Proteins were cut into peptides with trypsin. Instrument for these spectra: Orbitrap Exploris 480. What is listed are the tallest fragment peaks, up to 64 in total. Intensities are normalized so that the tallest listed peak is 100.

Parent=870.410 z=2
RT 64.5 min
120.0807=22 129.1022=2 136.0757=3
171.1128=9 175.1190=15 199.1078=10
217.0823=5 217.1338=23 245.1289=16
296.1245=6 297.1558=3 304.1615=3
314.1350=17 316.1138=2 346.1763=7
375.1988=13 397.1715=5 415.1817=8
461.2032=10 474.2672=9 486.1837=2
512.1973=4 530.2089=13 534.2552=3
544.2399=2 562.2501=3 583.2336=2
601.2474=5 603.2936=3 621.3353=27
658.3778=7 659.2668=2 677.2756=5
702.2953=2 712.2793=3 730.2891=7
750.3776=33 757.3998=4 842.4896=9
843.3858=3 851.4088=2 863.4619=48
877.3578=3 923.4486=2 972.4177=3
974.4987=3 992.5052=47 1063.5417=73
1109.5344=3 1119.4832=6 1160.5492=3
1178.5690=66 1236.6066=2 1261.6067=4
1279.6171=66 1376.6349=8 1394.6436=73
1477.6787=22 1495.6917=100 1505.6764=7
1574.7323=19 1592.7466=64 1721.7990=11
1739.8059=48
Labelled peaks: y1 175.1190; y2 304.1615; y3 375.1988; y4 474.2672; y5 621.3353; y6 750.3776; y7 863.4619; y8 992.5052; y9 1063.5417; y10 1178.5690; y11 1279.6171; y12 1394.6436; y13 1495.6917; y14 1592.7466; b2 245.1289; b3 346.1763; b4 461.2032; b5 562.2501; b6 677.2756; b8 877.3578; b10 1119.4832; y8-H2O 974.4987; y10-H2O 1160.5492; y11-H2O 1261.6067; y12-H2O 1376.6349; y13-H2O 1477.6787; y14-H2O 1574.7323; b5-H2O 544.2399; b6-H2O 659.2668; a2 217.1338; a5 534.2552; precursor 1739.8059; int VA 171.1128; int PT 199.1078; int TD 217.0823; int PTD-H2O 296.1245; int PTD 314.1350; int DAE 316.1138; int PTDT 415.1817; int PTDTD 530.2089; int PTDTDA 601.2474; Imm-F 120.0807
Peptide call: FPTDTDAELEFVAER
How sure: 99%
Modifications: none | Molecular formula: C77H114N18O28 | Bond coverage: 14 of 14 | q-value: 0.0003 | Observed mass: 1738.805 Da | Residues whose order the peaks leave open: none